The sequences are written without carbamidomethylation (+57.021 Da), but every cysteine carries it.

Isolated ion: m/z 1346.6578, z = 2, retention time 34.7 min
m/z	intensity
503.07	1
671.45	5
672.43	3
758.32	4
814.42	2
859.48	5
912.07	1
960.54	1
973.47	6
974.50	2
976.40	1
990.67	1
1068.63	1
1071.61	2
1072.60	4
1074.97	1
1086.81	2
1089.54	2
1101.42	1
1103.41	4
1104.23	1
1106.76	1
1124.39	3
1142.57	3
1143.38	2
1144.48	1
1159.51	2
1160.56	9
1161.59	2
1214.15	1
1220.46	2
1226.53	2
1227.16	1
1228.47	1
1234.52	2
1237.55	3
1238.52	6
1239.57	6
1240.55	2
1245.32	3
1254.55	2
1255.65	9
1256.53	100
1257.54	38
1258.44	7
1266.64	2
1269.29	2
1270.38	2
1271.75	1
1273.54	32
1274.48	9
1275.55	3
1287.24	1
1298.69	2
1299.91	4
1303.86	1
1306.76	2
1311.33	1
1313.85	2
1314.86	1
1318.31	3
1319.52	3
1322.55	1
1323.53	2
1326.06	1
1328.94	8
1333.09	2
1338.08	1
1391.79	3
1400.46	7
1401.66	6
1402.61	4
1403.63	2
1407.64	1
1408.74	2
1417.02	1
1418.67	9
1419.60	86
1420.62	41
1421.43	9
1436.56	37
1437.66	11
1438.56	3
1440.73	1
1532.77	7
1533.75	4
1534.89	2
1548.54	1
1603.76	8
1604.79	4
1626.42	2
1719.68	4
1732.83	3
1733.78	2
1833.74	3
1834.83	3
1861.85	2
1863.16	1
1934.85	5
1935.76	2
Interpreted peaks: y7 758.32, y8 +T 859.48, y9 +N 973.47, y10 +W 1159.51, y11 +P 1256.53, y12 +Y 1419.60, y13 +I 1532.77, y14 +A 1603.76, y15 +E 1732.83, y16 +E 1861.85, y23 2+ 1318.31, b11 1160.56, b12 +I 1273.54, b13 +Y 1436.56, b15 +PW 1719.68, b16 +N 1833.74, b17 +T 1934.85, y11-H2O 1238.52, y11-NH3 1239.57, b10-NH3 1072.60, b12-H2O 1255.65, b13-H2O 1418.67, y9 iso1 974.50, b11 iso1 1161.59, y11-NH3 iso1 1240.55, y11 iso1 1257.54, b12 iso1 1274.48, y12 iso1 1420.62, b13 iso1 1437.66, y14 iso1 1604.79, y15 iso1 1733.78, b16 iso1 1834.83, b17 iso1 1935.76
Candidates, best first:
1. GINAITTCEEAIYPWNTSPAITNR (almost certain, 99%)
Modifications: only the fixed ones
Theoretical neutral mass: 2691.2963 Da
Precursor mass error: +1.8 ppm
Intensity explained: 75%
Cleavages seen: 11 of 23
Measured neutral mass: 2691.301 Da
Stretches of unproven order: I2-C8, S18-R24

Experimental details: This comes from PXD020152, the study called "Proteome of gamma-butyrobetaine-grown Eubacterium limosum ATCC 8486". Sample organism: Eubacterium limosum. Recorded for this sample: strain: ATCC 8486; genome: CP019962.1; material: cells; treatment: gamma-butyrobetaine as growth substrate; dose: 50 mM; medium: defined anaerobic low salt medium. For digestion, trypsin was used. For these measurements the instrument was Orbitrap Fusion. Fragment tolerance: 0.5 m/z.